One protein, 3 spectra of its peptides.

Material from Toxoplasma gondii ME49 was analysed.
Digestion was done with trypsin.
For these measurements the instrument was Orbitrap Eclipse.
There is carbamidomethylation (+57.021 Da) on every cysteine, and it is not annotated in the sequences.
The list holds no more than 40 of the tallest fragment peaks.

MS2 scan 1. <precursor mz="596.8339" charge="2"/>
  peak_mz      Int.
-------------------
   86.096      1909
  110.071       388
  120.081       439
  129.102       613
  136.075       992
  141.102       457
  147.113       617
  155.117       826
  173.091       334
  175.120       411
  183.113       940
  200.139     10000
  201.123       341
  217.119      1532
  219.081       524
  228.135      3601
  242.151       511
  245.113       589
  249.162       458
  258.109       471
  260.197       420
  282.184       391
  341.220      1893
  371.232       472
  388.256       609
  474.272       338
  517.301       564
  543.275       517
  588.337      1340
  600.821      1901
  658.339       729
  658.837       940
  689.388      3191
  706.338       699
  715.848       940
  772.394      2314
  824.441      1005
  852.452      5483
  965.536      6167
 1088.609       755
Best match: NILYTAEQLK, probability 0.99
Peak annotations: 147.11 [y1], 260.20 [y2], 388.26 [y3], 517.30 [y4], 588.34 [y5], 689.39 [y6], 852.45 [y7], 965.54 [y8], 228.14 [b2], 341.22 [b3], 129.10 [y1-18], 371.23 [y3-17], 474.27 [y8-18^2+], 200.14 [a2], 173.09 [int TA], 242.15 [int QL], 258.11 [int EQ], 86.10 [immonium L/I], 136.08 [immonium Y]

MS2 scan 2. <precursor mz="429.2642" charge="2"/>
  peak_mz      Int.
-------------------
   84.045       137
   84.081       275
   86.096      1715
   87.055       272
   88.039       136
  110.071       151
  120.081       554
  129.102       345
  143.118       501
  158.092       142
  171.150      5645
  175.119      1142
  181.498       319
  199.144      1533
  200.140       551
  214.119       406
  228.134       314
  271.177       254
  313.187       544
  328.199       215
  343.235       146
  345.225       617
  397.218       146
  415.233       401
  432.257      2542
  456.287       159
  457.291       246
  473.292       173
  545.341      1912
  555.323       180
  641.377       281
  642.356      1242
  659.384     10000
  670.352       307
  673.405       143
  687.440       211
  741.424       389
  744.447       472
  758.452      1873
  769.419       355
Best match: VVNLSGIR, probability 0.99
Peak annotations: 175.12 [y1], 345.23 [y3], 432.26 [y4], 545.34 [y5], 659.38 [y6], 758.45 [y7], 199.14 [b2], 313.19 [b3], 158.09 [y1-17], 271.18 [y2-17], 328.20 [y3-17], 415.23 [y4-17], 641.38 [y6-18], 642.36 [y6-17], 741.42 [y7-17], 171.15 [a2], 200.14 [int NL-28], 214.12 [int VN], 228.13 [int NL], 86.10 [immonium L/I], 87.06 [immonium N]

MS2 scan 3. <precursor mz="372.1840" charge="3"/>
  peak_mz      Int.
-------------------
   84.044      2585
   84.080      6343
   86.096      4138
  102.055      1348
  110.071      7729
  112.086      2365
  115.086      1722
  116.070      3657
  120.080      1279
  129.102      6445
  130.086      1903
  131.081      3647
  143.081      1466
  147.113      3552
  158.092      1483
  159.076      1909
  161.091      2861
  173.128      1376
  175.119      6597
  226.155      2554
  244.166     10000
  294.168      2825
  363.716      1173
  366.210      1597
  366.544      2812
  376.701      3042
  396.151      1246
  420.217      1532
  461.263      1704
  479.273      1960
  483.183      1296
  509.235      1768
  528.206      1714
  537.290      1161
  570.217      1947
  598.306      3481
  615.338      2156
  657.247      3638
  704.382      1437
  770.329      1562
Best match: TSSSHEELPK, probability 0.99
Peak annotations: 147.11 [y1], 244.17 [y2], 615.34 [y5], 376.70 [y6^2+], 420.22 [y7^2+], 129.10 [y1-18], 130.09 [y1-17], 226.16 [y2-18], 598.31 [y5-17], 161.09 [a2], 396.15 [int HEE], 483.18 [int SHEE], 509.24 [int HEEL], 84.04 [immonium E-18], 84.08 [immonium K-17], 86.10 [immonium L/I], 102.06 [immonium E], 110.07 [immonium H]

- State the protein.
  IMC sub-compartment protein ISP2 (ISP2, A0A125YYN0).

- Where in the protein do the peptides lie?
  TSSSHEELPK (28-37), VVNLSGIR (86-93), NILYTAEQLK (94-103).

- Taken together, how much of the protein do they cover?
  They cover 18% of the protein, 28 of its 160 residues.